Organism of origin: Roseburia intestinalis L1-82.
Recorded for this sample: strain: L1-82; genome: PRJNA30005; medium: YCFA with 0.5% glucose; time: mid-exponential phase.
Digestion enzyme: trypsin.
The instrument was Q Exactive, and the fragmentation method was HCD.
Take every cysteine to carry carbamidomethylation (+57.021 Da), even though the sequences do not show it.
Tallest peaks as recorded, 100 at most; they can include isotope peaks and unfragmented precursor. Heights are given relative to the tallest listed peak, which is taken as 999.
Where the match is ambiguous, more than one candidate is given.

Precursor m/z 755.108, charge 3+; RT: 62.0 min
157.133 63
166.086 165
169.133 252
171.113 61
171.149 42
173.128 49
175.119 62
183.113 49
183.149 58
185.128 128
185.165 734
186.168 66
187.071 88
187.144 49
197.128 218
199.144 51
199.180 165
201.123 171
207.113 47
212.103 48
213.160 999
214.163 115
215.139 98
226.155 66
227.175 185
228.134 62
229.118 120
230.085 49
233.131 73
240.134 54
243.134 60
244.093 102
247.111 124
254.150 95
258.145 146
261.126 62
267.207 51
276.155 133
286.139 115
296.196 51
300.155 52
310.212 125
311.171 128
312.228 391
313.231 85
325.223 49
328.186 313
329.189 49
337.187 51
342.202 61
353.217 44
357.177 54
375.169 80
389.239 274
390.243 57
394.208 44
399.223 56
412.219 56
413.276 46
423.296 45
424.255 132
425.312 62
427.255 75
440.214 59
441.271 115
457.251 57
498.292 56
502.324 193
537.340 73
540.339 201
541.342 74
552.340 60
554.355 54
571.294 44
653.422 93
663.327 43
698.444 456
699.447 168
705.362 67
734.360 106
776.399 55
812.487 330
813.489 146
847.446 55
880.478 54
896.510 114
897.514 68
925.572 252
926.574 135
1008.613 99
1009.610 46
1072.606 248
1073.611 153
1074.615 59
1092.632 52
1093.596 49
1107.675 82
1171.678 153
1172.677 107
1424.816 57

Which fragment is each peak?
276.155 y2; 389.239 y3; 502.324 y4; 698.444 y6; 812.487 y7; 925.572 y8; 1072.606 y9; 1171.678 y10; 1424.816 y13; 213.160 b2; 312.228 b3; 425.312 b4; 540.339 b5; 653.422 b6; 896.510 b9; 1092.632 b11; 258.145 y2-H2O; 1008.613 y9-CH4SO; 1107.675 y10-CH4SO; 185.165 a2; 169.133 internal PV-CO; 171.113 internal IG; 171.149 internal VV-CO; 187.071 internal GE; 197.128 internal PV; 199.144 internal VV; 199.180 internal IL-CO; 201.123 internal ID-CO; 212.103 internal NP; 215.139 internal LE-CO; 227.175 internal IL; 228.134 internal IN; 229.118 internal ID; 233.131 internal M[Oxidation]I-CO; 243.134 internal LE; 244.093 internal GEG; 247.111 internal VM[Oxidation]; 254.150 internal GPV; 261.126 internal M[Oxidation]I; 286.139 internal DIG; 296.196 internal PVV; 300.155 internal IGE; 310.212 internal PVI; 311.171 internal NPV; 328.186 internal VID; 342.202 internal IDI; 353.217 internal GPVV; 357.177 internal IGEG; 375.169 internal M[Oxidation]IN; 399.223 internal IDIG; 423.296 internal PVIL; 424.255 internal INPV; 427.255 internal VVID; 441.271 internal VIDI; 552.340 internal PVILE; 186.168 a2 13C; 214.163 b2 13C; 313.231 b3 13C; 329.189 internal VID 13C; 390.243 y3 13C; 541.342 b5 13C; 699.447 y6 13C; 813.489 y7 13C; 897.514 b9 13C; 926.574 y8 13C; 1009.610 y9-CH4SO 13C; 1073.611 y9 13C; 1074.615 y9 13C2; 1172.677 y10 13C

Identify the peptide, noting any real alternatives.
IVVIDIGEGPVVM[Oxidation]INPVILEK (secure)

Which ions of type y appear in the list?
y2, y3, y4, y6, y7, y8, y9, y10 and y13.

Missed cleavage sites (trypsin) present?
There are none.